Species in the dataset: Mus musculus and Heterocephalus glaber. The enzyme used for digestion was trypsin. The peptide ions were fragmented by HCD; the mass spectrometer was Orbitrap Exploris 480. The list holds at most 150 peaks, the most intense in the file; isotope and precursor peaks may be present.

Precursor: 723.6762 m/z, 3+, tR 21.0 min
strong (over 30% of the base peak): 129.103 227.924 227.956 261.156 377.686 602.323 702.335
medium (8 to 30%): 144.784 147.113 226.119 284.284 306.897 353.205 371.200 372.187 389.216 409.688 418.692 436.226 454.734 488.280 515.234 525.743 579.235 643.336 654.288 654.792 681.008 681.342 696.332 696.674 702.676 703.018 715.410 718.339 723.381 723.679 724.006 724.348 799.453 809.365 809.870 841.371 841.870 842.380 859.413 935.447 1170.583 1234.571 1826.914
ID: GRM[Oxidation]SMKEVDEQM[Oxidation]LNVQNK
ID confidence: toss-up
Close rivals: GRMSM[Oxidation]KEVDEQM[Oxidation]LNVQNK (toss-up)
Localization is not certain.
Measured neutral mass: 2168.007 Da
Fragment assignments under the best match: 261.16 -> y2 | 129.10 -> y1-H2O | 602.32 -> y5 | 372.19 -> y3-NH3 | 418.69 -> b7++ | 715.41 -> y6 | 525.74 -> b9++ | 389.22 -> y3 | 723.68 -> p+++ | 579.24 -> b5 | 935.45 -> b8 | 841.87 -> b14++ M+1 | 147.11 -> y1 | 654.29 -> b11++ | 841.37 -> b14++ | 409.69 -> b7-H2O++ | 1234.57 -> y10 | 1170.58 -> y10-CH4SO | 488.28 -> y4 | 643.34 -> b6-CH4SO | 654.79 -> b11++ M+1